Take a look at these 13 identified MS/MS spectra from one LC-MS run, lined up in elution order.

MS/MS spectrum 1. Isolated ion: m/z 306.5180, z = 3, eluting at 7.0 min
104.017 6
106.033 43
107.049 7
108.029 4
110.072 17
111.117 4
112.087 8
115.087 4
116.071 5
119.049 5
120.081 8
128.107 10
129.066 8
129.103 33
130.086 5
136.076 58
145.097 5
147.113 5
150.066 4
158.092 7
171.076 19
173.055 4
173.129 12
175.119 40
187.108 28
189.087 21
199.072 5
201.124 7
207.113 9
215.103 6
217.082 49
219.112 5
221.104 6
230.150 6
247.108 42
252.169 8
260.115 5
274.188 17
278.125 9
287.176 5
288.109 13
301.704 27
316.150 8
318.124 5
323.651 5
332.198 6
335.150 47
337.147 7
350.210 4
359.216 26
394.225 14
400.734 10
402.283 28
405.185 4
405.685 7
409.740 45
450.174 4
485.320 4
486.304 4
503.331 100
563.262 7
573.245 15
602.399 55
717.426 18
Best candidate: VTDVTKVR
Assignment confidence: very high
Other contenders: none close
Mods: none
Molecular formula: C39H72N12O13
Calculated monoisotopic mass: 916.5342 Da
Bond coverage: 7 of 7
Residues whose order the peaks leave open: none
Marked peaks: {"imm R-NH3": 112.087, "y1-NH3+": 158.092, "a2+": 173.129, "y1+": 175.119, "internal-DV-CO": 187.108, "internal-TD-CO": 189.087, "internal-TD-H2O": 199.072, "b2+": 201.124, "internal-DV": 215.103, "internal-TD": 217.082, "internal-TK": 230.150, "y4++": 252.169, "y2+": 274.188, "y5++": 301.704, "b3+": 316.150, "y6-H2O++": 350.210, "y6++": 359.216, "y7-H2O++": 400.734, "y3+": 402.283, "y7++": 409.740, "y4-H2O+": 485.320, "y4-NH3+": 486.304, "y4+": 503.331, "y5+": 602.399, "y6+": 717.426}

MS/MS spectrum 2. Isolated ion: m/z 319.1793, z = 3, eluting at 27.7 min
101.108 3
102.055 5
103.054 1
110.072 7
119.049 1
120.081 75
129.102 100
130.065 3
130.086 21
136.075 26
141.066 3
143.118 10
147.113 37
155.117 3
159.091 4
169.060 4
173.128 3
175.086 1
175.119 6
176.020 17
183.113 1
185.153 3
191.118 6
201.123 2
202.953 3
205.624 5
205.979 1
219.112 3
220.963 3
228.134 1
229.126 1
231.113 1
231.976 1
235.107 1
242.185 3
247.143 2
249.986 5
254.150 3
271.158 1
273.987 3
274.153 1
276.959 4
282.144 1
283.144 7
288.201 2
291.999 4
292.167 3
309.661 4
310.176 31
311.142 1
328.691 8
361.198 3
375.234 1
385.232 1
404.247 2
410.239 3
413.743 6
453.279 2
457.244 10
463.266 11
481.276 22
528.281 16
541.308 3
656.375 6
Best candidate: EGLKAFYK
Assignment confidence: very high
Other contenders: none close
Mods: none
Molecular formula: C46H70N10O12
Calculated monoisotopic mass: 954.5175 Da
Bond coverage: 7 of 7
Residues whose order the peaks leave open: none
Marked peaks: {"imm K": 101.108, "a1+": 102.055, "imm F": 120.081, "y1-H2O+": 129.102, "y1-NH3+": 130.086, "imm Y": 136.075, "y1+": 147.113, "b2-H2O+": 169.060, "internal-AF-CO": 191.118, "b4-H2O++": 205.624, "internal-AF": 219.112, "y3++": 229.126, "internal-LK": 242.185, "b3-H2O+": 282.144, "y2-H2O+": 292.167, "y2+": 310.176, "y5++": 328.691, "y6++": 385.232, "b4-H2O+": 410.239, "y7++": 413.743, "y3+": 457.244, "b5-H2O+": 481.276, "y4+": 528.281, "y5+": 656.375}

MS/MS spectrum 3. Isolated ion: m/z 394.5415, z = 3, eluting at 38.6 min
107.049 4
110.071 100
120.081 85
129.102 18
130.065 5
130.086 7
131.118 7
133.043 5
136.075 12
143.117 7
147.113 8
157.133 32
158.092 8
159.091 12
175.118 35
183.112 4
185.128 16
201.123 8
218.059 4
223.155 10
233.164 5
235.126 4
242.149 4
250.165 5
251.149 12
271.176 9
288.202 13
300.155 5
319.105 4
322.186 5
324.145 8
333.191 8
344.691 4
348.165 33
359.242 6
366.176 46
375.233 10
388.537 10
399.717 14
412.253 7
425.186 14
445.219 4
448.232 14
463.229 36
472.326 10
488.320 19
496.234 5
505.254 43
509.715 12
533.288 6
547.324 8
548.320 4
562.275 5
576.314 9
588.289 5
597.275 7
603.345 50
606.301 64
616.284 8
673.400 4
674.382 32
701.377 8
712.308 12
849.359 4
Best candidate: HIDPLTGC[Carbamidomethyl]LR
Assignment confidence: very high
Other contenders: none close
Mods: carbamidomethylation on C8
Molecular formula: C50H84N16O15S
Calculated monoisotopic mass: 1180.6023 Da
Bond coverage: 8 of 9
Residues whose order the peaks leave open: H1-I2
Marked peaks: {"imm H": 110.071, "imm C(cam)": 133.043, "y1-NH3+": 158.092, "y1+": 175.118, "internal-GC[Carbamidomethyl]": 218.059, "a2+": 223.155, "b2+": 251.149, "y2-NH3+": 271.176, "y2+": 288.202, "internal-TGC[Carbamidomethyl]": 319.105, "b3-H2O+": 348.165, "b3+": 366.176, "parent-H2O+++": 388.537, "y7-H2O++": 399.717, "b4-H2O+": 445.219, "y3+": 448.232, "b4+": 463.229, "y4+": 505.254, "a5+": 548.320, "b5+": 576.314, "y5-H2O+": 588.289, "y5+": 606.301, "y6-H2O+": 701.377}

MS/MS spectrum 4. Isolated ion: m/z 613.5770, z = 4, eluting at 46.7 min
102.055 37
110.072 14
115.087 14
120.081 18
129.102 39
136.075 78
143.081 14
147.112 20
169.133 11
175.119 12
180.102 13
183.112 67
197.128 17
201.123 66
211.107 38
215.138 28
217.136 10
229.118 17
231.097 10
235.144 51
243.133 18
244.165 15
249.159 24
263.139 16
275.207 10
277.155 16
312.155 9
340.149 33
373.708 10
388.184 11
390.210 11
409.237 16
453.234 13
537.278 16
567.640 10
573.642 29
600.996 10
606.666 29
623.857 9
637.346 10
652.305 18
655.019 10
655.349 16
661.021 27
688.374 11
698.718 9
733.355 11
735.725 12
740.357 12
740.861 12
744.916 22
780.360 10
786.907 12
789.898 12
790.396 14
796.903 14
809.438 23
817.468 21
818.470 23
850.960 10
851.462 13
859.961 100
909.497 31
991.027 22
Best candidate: EVELYVTEIEKEKEEAEKKK
Assignment confidence: very high
Other contenders: none close
Mods: none
Molecular formula: C108H179N25O39
Calculated monoisotopic mass: 2450.2792 Da
Bond coverage: 11 of 19
Residues whose order the peaks leave open: E1-V2, K11-K18
Marked peaks: {"a1+": 102.055, "y1-H2O+": 129.102, "imm Y": 136.075, "y1+": 147.112, "a2+": 201.123, "b2-H2O+": 211.107, "internal-EL-CO": 215.138, "b2+": 229.118, "internal-TE": 231.097, "internal-YV-CO": 235.144, "internal-EL": 243.133, "internal-LY-CO": 249.159, "internal-YV": 263.139, "y2+": 275.207, "internal-LY": 277.155, "b3-H2O+": 340.149, "b4-H2O+": 453.234, "y14+++": 573.642, "y15+++": 606.666, "y10++": 623.857, "y16+++": 661.021, "y11++": 688.374, "y17+++": 698.718, "y12++": 744.916, "b13-H2O++": 786.907, "y13++": 809.438, "y14-H2O++": 850.960, "y14-H2O++ isotope": 851.462, "y14++": 859.961, "y15++": 909.497, "y16++": 991.027}

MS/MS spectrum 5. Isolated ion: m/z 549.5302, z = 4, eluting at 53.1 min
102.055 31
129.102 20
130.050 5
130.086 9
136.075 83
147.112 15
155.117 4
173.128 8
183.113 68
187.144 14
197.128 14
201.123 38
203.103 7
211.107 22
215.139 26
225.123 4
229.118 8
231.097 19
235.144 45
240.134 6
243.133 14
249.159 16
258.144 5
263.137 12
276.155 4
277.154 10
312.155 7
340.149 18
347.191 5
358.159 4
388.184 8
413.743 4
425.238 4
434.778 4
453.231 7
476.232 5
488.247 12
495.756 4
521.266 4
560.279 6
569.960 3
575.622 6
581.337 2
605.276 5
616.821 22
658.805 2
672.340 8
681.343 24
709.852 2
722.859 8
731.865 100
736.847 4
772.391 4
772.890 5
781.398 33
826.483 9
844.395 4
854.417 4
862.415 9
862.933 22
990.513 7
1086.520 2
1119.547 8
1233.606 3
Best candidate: EVELYVTEIEKEKEEAEK
Assignment confidence: very high
Other contenders: none close
Mods: none
Molecular formula: C96H155N21O37
Calculated monoisotopic mass: 2194.0893 Da
Bond coverage: 16 of 17
Residues whose order the peaks leave open: E1-V2
Marked peaks: {"a1+": 102.055, "y1-H2O+": 129.102, "y1-NH3+": 130.086, "imm Y": 136.075, "y1+": 147.112, "a2+": 201.123, "internal-TE-CO": 203.103, "b2-H2O+": 211.107, "internal-EL-CO": 215.139, "internal-EL-H2O": 225.123, "b2+": 229.118, "internal-TE": 231.097, "internal-YV-CO": 235.144, "internal-EL": 243.133, "internal-LY-CO": 249.159, "y2-H2O+": 258.144, "internal-YV": 263.137, "y2+": 276.155, "internal-LY": 277.154, "b3-H2O+": 340.149, "y3+": 347.191, "b3+": 358.159, "b4-H2O+": 453.231, "y4+": 476.232, "y12+++": 488.247, "y8++": 495.756, "y13+++": 521.266, "y9++": 560.279, "y14+++": 575.622, "y5+": 605.276, "y10++": 616.821, "y11-H2O++": 672.340, "y11++": 681.343, "b12-H2O++": 722.859, "b12++": 731.865, "y13-H2O++": 772.391, "y13-NH3++": 772.890, "y13++": 781.398, "y7-H2O+": 844.395, "y14-NH3++": 854.417, "y7+": 862.415, "y14++": 862.933, "y8+": 990.513, "y9+": 1119.547}

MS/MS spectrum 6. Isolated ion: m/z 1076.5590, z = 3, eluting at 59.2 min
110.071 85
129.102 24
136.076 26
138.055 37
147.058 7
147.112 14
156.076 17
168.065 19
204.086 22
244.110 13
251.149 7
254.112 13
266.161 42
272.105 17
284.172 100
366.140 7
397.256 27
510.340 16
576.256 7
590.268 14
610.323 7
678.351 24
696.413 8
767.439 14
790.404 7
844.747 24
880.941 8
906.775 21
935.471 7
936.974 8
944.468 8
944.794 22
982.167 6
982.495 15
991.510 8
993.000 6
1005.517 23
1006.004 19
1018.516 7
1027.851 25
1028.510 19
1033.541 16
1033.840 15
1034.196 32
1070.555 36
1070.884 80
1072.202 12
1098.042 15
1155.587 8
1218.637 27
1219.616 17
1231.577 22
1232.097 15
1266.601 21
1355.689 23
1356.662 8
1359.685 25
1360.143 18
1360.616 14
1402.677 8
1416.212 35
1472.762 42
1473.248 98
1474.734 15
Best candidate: AREEEKGIELAYLEQLHGQHEAWLIHK
Assignment confidence: high
Other contenders: none close
Mods: none
Molecular formula: C145H223N41O43
Calculated monoisotopic mass: 3226.6523 Da
Bond coverage: 9 of 26
Residues whose order the peaks leave open: A1-L10, A11-L16, G18-Q19, H20-A22
Marked peaks: {"imm H": 110.071, "y1-H2O+": 129.102, "imm Y": 136.076, "y1+": 147.112, "internal-LH": 251.149, "y2-H2O+": 266.161, "y2+": 284.172, "y3+": 397.256, "y4+": 510.340, "y11++": 678.351, "y5+": 696.413, "y13-NH3++": 790.404, "b16++": 936.974, "y16-NH3++": 993.000, "b17++": 1005.517, "y17-NH3++": 1028.510, "y8+": 1033.541, "parent-H2O+++": 1070.555, "parent-NH3+++": 1070.884, "b19++": 1098.042, "b10+": 1155.587, "y10+": 1218.637, "y11+": 1355.689, "b23++": 1359.685, "b24++": 1416.212, "b25++": 1472.762}

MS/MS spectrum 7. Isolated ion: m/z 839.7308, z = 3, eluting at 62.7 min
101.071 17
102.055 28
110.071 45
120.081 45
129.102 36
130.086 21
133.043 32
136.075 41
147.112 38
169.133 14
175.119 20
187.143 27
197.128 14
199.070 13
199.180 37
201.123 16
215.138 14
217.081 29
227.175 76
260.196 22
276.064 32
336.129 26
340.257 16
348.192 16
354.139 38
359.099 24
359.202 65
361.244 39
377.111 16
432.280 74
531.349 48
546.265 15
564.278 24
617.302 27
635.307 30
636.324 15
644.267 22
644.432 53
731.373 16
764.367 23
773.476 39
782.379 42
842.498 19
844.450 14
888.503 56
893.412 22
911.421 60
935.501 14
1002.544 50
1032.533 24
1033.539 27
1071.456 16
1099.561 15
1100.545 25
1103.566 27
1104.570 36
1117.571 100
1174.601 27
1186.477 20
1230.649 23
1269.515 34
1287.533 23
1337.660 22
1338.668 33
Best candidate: ESHPLAFEC[Carbamidomethyl]DTLDNN[Deamidated]EIVATIK
Assignment confidence: very high
Other contenders: none close
Mods: carbamidomethylation on C9 and deamidation on N15
Molecular formula: C108H169N27O40S
Calculated monoisotopic mass: 2516.1741 Da
Bond coverage: 19 of 21
Residues whose order the peaks leave open: E1-S2, P4-L5
Marked peaks: {"a1+": 102.055, "imm H": 110.071, "imm F": 120.081, "y1-H2O+": 129.102, "y1-NH3+": 130.086, "imm C(cam)": 133.043, "y1+": 147.112, "internal-TL-CO": 187.143, "internal-TL-H2O": 197.128, "b2-H2O+": 199.070, "internal-TL": 215.138, "b2+": 217.081, "y2+": 260.196, "internal-C[Carbamidomethyl]D": 276.064, "b3-H2O+": 336.129, "b3+": 354.139, "internal-C[Carbamidomethyl]DT-H2O": 359.099, "y3+": 361.244, "internal-C[Carbamidomethyl]DT": 377.111, "y4+": 432.280, "y5+": 531.349, "b5-H2O+": 546.265, "b5+": 564.278, "b6-H2O+": 617.302, "b6+": 635.307, "b11++": 644.267, "y6+": 644.432, "b7-H2O+": 764.367, "y7+": 773.476, "b7+": 782.379, "y8+": 888.503, "b8-H2O+": 893.412, "b8+": 911.421, "y9+": 1002.544, "b9+": 1071.456, "y10-H2O+": 1099.561, "y10-NH3+": 1100.545, "y10+": 1117.571, "b10+": 1186.477, "y11+": 1230.649, "b11-H2O+": 1269.515, "b11+": 1287.533}

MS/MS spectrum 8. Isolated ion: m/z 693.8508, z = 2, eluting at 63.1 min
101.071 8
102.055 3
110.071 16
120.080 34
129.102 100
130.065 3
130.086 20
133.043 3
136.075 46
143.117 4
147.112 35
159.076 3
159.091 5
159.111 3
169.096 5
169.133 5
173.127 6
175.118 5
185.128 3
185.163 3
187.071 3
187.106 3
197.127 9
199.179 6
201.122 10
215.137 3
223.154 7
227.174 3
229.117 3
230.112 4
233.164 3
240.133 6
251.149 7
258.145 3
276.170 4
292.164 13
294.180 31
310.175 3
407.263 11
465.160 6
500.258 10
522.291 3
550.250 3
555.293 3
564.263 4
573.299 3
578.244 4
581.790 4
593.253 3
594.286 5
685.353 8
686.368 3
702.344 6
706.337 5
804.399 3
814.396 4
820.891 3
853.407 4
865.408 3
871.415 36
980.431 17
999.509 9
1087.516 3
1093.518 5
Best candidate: [Gln->pyro-Glu]-QLYKGEYDIFK
Assignment confidence: very high
Other contenders: none close
Mods: cyclisation to pyroglutamate on the N-terminus
Molecular formula: C67H95N13O19
Calculated monoisotopic mass: 1385.6867 Da
Bond coverage: 9 of 10
Residues whose order the peaks leave open: Q1-L2
Marked peaks: {"imm Q": 101.071, "imm E": 102.055, "imm F": 120.080, "y1-H2O+": 129.102, "y1-NH3+": 130.086, "imm Y": 136.075, "y1+": 147.112, "internal-GE-CO": 159.076, "internal-GE": 187.071, "a2+": 197.127, "internal-DI-CO": 201.122, "internal-DI": 229.117, "y2-H2O+": 276.170, "internal-YK": 292.164, "y2+": 294.180, "y3+": 407.263, "internal-GEYD": 465.160, "y8++": 500.258, "y4+": 522.291, "b5-H2O+": 555.293, "b5+": 573.299, "y9++": 581.790, "y5+": 685.353, "b6+": 702.344, "y6+": 814.396, "y7-H2O+": 853.407, "b7+": 865.408, "y7+": 871.415, "b8+": 980.431, "y8+": 999.509, "b9+": 1093.518}

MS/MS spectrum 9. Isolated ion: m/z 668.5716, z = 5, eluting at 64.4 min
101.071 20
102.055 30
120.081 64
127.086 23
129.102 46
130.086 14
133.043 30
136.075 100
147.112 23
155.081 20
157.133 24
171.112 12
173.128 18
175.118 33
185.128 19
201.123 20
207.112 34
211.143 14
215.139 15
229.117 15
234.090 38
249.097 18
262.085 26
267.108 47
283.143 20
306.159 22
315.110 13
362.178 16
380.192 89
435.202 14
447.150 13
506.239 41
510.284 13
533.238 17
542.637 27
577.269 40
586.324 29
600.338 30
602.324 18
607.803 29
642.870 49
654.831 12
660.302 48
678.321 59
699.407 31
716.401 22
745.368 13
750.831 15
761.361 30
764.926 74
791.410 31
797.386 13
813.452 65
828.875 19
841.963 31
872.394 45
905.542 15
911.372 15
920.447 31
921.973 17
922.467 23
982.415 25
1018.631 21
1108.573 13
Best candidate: EHLPPPAKSTLILVC[Carbamidomethyl]GPPPLIQTAAHPNLEK
Assignment confidence: high
Other contenders: none close
Mods: carbamidomethylation on C15
Molecular formula: C152H248N40O42S
Calculated monoisotopic mass: 3337.8221 Da
Bond coverage: 13 of 30
Residues whose order the peaks leave open: E1-H2, P4-L11, P19-I21, Q22-H26, P27-E30
Marked peaks: {"imm Q": 101.071, "a1+": 102.055, "y1-H2O+": 129.102, "y1-NH3+": 130.086, "imm C(cam)": 133.043, "y1+": 147.112, "b2-H2O+": 249.097, "b2+": 267.108, "internal-C[Carbamidomethyl]GP": 315.110, "b3-H2O+": 362.178, "b3+": 380.192, "y14+++": 510.284, "y15+++": 542.637, "b11++": 586.324, "y5+": 600.338, "y11-H2O++": 602.324, "b12++": 642.870, "b13++": 699.407, "y13++": 716.401, "y14++": 764.926, "y7-NH3+": 791.410, "y15++": 813.452, "y16++": 841.963, "y17++": 921.973, "y17++ isotope": 922.467, "y10+": 1108.573}

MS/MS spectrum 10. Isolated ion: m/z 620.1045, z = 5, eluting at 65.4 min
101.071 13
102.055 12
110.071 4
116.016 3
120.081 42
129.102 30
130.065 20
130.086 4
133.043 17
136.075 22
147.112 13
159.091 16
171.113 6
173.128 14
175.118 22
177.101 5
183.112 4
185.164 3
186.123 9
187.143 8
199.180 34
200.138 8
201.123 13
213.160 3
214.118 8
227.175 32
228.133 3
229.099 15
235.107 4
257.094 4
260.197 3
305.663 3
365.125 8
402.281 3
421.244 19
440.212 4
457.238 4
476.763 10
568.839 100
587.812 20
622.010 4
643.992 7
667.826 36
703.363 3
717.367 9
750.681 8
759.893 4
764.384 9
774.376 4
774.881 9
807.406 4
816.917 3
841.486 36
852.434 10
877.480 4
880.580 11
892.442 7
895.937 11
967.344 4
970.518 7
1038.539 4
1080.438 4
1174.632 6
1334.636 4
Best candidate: ILASSC[Carbamidomethyl]C[Carbamidomethyl]SSNILGSVNVC[Carbamidomethyl]GFEPDQVKVR
Assignment confidence: high
Other contenders: none close
Mods: carbamidomethylation on C6, carbamidomethylation on C7 and carbamidomethylation on C18
Molecular formula: C129H214N38O44S3
Calculated monoisotopic mass: 3095.4838 Da
Bond coverage: 11 of 27
Residues whose order the peaks leave open: A3-N10, G13-V15, G19-F20, P22-V25, K26-V27
Marked peaks: {"imm Q": 101.071, "imm E": 102.055, "imm F": 120.081, "imm C(cam)": 133.043, "y1+": 175.118, "a2+": 199.180, "b2+": 227.175, "internal-C[Carbamidomethyl]GF": 365.125, "y3+": 402.281, "y7++": 421.244, "internal-PDQV": 440.212, "y8-H2O++": 476.763, "y10++": 587.812, "y11++": 667.826, "y12++": 717.367, "y13++": 774.376, "y7+": 841.486, "y16++": 895.937, "y8+": 970.518, "b10+": 1080.438, "y10+": 1174.632, "y11+": 1334.636}

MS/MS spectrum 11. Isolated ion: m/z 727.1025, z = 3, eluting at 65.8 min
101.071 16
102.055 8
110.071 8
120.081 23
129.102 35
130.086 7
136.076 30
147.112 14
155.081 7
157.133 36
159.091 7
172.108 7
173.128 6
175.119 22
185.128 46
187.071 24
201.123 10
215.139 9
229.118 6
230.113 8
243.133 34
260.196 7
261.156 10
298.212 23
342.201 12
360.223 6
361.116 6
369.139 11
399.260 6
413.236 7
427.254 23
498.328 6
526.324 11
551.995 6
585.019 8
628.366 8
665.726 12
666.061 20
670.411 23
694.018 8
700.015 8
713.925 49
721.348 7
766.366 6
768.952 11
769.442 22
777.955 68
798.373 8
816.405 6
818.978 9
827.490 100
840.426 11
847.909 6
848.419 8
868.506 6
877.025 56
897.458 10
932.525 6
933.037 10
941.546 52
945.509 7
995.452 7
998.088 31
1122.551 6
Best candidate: ALLEVVQSGGKNIELAIIRR
Assignment confidence: high
Other contenders: none close
Mods: none
Molecular formula: C96H171N29O28
Calculated monoisotopic mass: 2178.2848 Da
Bond coverage: 9 of 19
Residues whose order the peaks leave open: A1-L2, G9-I17, I18-R19
Marked peaks: {"imm Q": 101.071, "imm E": 102.055, "a2+": 157.133, "y1+": 175.119, "b2+": 185.128, "internal-EV-CO": 201.123, "internal-LE-CO": 215.139, "internal-EV": 229.118, "internal-LE": 243.133, "b3+": 298.212, "internal-LEV": 342.201, "a4+": 399.260, "b4+": 427.254, "a5+": 498.328, "b5+": 526.324, "y18+++": 665.726, "y18+++ isotope": 666.061, "y12++": 670.411, "y13++": 713.925, "y14-H2O++": 768.952, "y14-NH3++": 769.442, "y14++": 777.955, "y15-NH3++": 818.978, "y15++": 827.490, "b17++": 868.506, "y16++": 877.025, "y17-NH3++": 933.037, "y17++": 941.546, "y18++": 998.088}

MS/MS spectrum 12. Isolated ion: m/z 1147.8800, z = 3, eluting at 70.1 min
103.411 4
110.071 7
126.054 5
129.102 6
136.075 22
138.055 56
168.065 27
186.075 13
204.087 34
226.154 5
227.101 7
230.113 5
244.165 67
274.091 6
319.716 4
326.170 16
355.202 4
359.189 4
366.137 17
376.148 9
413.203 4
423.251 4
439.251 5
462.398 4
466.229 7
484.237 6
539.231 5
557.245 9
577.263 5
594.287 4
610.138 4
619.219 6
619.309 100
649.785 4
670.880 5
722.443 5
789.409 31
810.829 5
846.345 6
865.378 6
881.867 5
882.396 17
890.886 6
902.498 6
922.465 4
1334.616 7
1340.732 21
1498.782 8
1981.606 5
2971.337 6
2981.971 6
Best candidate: QAHGYPDLSTTYC[Carbamidomethyl]GSAAYASPEVLLGIPYDPK
Assignment confidence: high
Other contenders: none close
Mods: carbamidomethylation on C13
Molecular formula: C155H229N37O50S
Calculated monoisotopic mass: 3440.6235 Da
Bond coverage: 10 of 31
Residues whose order the peaks leave open: Q1-Y5, P6-L8, S9-Y12, C13-A17, Y18-S20, P21-L24, G26-I27, P28-Y29, P31-K32
Marked peaks: {"imm H": 110.071, "y1-H2O+": 129.102, "imm Y": 136.075, "y2-H2O+": 226.154, "internal-PE": 227.101, "internal-SAA": 230.113, "y2+": 244.165, "internal-PDL": 326.170, "y3+": 359.189, "internal-YPD": 376.148, "internal-PDLS": 413.203, "internal-PEVL": 439.251, "b5-H2O+": 539.231, "b5+": 557.245, "b11-H2O++": 577.263, "y5+": 619.309, "y12++": 670.880, "y7+": 789.409, "b15-H2O++": 810.829, "b16-H2O++": 846.345, "b8-NH3+": 865.378, "b17-H2O++": 881.867, "b8+": 882.396, "b17++": 890.886, "y8+": 902.498, "b12+": 1334.616, "y12+": 1340.732}

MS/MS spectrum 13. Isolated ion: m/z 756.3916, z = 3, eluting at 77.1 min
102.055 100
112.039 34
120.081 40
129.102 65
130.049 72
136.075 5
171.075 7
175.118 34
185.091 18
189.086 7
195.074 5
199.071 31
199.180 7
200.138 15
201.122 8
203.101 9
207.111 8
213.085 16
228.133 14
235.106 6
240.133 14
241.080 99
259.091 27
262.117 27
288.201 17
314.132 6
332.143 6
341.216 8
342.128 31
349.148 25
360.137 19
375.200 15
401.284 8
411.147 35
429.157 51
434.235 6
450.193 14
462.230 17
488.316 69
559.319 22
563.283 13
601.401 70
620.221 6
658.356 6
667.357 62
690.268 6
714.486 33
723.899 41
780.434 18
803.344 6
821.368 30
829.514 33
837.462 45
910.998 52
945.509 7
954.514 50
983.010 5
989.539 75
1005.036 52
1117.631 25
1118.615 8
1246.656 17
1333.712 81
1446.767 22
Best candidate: [Acetyl]-SETSFNLISEKC[Carbamidomethyl]DILSILR
Assignment confidence: very high
Other contenders: none close
Mods: acetylation on the N-terminus and carbamidomethylation on C12
Molecular formula: C98H163N25O34S
Calculated monoisotopic mass: 2266.1515 Da
Bond coverage: 17 of 18
Residues whose order the peaks leave open: S9-E10
Marked peaks: {"a1+": 102.055, "imm F": 120.081, "b1+": 130.049, "internal-TS-H2O": 171.075, "y1+": 175.118, "internal-TS": 189.086, "internal-NL-CO": 200.138, "internal-IS": 201.122, "internal-SF-CO": 207.111, "internal-NL": 228.133, "internal-SF": 235.106, "b2-H2O+": 241.080, "b2+": 259.091, "internal-FN": 262.117, "y2+": 288.201, "a3+": 332.143, "internal-NLI": 341.216, "b3-H2O+": 342.128, "internal-SFN": 349.148, "b3+": 360.137, "internal-FNL": 375.200, "y3+": 401.284, "b4-H2O+": 429.157, "internal-TSFN": 450.193, "internal-SFNL": 462.230, "y4+": 488.316, "y9++": 559.319, "y5+": 601.401, "y11-H2O++": 658.356, "y11++": 667.357, "b6-H2O+": 690.268, "y6+": 714.486, "y12++": 723.899, "y13++": 780.434, "b7-H2O+": 803.344, "b7+": 821.368, "y7+": 829.514, "y14++": 837.462, "y15++": 910.998, "y16-H2O++": 945.509, "y16++": 954.514, "y8+": 989.539, "y17++": 1005.036, "y9+": 1117.631, "y11+": 1333.712}

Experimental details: The sample comes from Homo sapiens. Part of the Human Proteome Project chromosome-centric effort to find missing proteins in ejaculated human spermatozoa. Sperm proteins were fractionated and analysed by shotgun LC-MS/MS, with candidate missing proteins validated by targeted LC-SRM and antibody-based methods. The sample: material: ejaculated spermatozoa. Digestion of the proteins employed trypsin. Spectra were acquired by HCD fragmentation.